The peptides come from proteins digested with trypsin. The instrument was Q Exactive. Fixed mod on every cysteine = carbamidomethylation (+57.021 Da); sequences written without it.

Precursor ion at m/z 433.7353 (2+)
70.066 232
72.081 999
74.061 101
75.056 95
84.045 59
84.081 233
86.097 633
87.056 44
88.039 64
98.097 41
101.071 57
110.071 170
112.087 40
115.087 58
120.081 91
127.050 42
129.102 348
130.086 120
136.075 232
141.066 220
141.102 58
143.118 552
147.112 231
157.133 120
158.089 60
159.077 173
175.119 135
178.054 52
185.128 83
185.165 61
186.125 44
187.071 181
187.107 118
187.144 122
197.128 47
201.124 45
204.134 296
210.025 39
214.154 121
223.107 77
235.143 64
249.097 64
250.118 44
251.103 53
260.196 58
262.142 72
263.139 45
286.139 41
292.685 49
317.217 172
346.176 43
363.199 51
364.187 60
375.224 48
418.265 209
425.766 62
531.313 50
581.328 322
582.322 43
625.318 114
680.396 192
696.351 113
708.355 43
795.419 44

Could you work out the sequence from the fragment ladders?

Precursor (2+) at m/z 433.7353: neutral mass 865.456 Da.

y series, reading in from the C-terminus, initial value water plus a proton (19.018):
y1 147.112: +128.094 = K
y2 204.134: +57.022 = G
y3 317.217: +113.083 = L/I
y4 418.265: +101.048 = T
y5 581.328: +163.063 = Y
y6 680.396: +99.068 = V
y7 795.419: +115.023 = D
Interval from the last y ion to the full peptide (MH+): 71.04 = A

From a start of one proton (1.007), the b ions read from the N-terminal end:
b(n) 187.071: +186.064 = a gap (could be W, or A + D, or E + G, in either order)
b(n) 286.139: +99.068 = V

The match is the peptide ADVYTLGK. Its calculated mass is 865.455 Da. The masses do not tell L from I, so that choice is not read from the ladders.

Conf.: 0.99
Marked peaks:
147.112: y1+ +K
204.134: y2+ +G
317.217: y3+ +L
418.265: y4+ +T
581.328: y5+ +Y
680.396: y6+ +V
795.419: y7+ +D
187.071: b2+ +AD
286.139: b3+ +V
129.102: y1-H2O+
130.086: y1-NH3+
186.125: y2-H2O+
187.107: y2-NH3+
201.124: y4-NH3++
159.077: a2+
235.143: VY-CO internal
263.139: VY internal
346.176: VYT-H2O internal
364.187: VYT internal
72.081: imm V
74.061: imm T
84.081: imm K-NH3
86.097: imm L/I
88.039: imm D
136.075: imm Y